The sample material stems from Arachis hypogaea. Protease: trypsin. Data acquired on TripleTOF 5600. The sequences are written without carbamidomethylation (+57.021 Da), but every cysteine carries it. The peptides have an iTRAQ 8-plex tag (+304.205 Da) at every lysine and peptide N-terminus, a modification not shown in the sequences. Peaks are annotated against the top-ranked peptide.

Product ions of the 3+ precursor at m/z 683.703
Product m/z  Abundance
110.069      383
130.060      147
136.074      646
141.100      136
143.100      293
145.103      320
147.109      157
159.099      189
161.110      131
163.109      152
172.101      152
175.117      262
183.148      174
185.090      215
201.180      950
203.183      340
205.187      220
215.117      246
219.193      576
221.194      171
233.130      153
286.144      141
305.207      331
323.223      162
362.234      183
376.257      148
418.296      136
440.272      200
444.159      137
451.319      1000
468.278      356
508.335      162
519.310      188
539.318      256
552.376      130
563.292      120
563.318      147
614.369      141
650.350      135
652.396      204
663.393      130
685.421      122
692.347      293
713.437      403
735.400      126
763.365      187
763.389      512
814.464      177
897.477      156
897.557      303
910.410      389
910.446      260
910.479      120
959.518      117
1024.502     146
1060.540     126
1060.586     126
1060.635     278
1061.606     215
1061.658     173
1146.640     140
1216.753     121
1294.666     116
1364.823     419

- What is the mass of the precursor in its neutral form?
  The m/z less the proton mass (1.00728), all multiplied by 3, is 2048.087 Da.

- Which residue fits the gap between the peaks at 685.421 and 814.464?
  Gap 129.043: glutamate (E), residue mass 129.043.

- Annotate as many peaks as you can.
  451.319 [y1 +K] | 685.421 [y3 +AY] | 814.464 [y4 +E] | 362.234 [b1 +G] | 563.318 [b3 +SN] | 692.347 [b4 +E] | 763.389 [b5 +A] | 910.410 [b6 +M[+15.9949]] | 735.400 [y10-NH3^2] | 136.074 [Imm-Y]

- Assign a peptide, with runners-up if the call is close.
  GSNEAM[+15.9949]LVIEAYK (prob. 99%)

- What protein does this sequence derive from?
  DUF3700 domain-containing protein (Ahy_A08g040233, A0A445BYK5), residues 103 to 115 (shared; other genes: 1).